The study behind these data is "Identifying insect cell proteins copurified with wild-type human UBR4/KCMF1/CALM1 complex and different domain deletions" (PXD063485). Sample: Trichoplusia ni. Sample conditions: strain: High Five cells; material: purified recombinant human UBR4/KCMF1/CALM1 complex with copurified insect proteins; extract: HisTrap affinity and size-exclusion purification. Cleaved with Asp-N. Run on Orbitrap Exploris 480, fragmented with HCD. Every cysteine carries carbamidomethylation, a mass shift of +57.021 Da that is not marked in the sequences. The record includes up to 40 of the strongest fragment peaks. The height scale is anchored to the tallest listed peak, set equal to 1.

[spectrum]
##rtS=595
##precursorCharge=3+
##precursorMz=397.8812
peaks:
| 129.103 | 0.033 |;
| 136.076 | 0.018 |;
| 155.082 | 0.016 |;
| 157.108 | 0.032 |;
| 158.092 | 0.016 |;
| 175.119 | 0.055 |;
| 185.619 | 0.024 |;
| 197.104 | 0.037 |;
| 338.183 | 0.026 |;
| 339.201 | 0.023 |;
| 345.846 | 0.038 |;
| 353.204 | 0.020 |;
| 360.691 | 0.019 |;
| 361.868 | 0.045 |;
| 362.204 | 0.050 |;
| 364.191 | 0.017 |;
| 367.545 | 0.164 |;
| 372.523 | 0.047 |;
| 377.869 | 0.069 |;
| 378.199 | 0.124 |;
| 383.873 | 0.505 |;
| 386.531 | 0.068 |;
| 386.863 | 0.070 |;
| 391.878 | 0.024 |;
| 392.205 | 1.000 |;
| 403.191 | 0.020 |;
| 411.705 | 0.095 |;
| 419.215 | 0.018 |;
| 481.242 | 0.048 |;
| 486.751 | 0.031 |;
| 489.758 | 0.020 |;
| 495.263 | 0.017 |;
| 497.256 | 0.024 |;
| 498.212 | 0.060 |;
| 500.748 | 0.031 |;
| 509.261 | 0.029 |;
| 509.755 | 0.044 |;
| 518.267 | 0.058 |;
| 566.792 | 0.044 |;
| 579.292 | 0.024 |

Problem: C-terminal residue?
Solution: R (arginine).

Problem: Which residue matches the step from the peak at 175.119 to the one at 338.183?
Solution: The residue matching the gap of 163.064 is tyrosine (Y), residue mass 163.063.

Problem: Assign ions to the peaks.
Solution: 136.076 = imm. Y | 157.108 = y1-H2O | 158.092 = y1-NH3 | 175.119 = y1 | 185.619 = b3²⁺ | 197.104 = b2-NH3 | 338.183 = y2 | 339.201 = b6-NH3²⁺ | 353.204 = b3-NH3 | 391.878 = parent-H2O³⁺ | 392.205 = parent-NH3³⁺ | 403.191 = y6-NH3²⁺ | 411.705 = y6²⁺ | 419.215 = b7-NH3²⁺ | 481.242 = y7-NH3²⁺ | 489.758 = y7²⁺ | 498.212 = y3 | 500.748 = b8-NH3²⁺ | 509.261 = b8²⁺

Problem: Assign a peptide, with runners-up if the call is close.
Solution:
* GRRPARCYR (confidence 99%)

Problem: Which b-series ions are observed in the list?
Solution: b3 and b8.

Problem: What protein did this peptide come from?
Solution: Large ribosomal subunit protein uL16 (LOC113504531, A0A7E5WQP8), residues 2 to 10.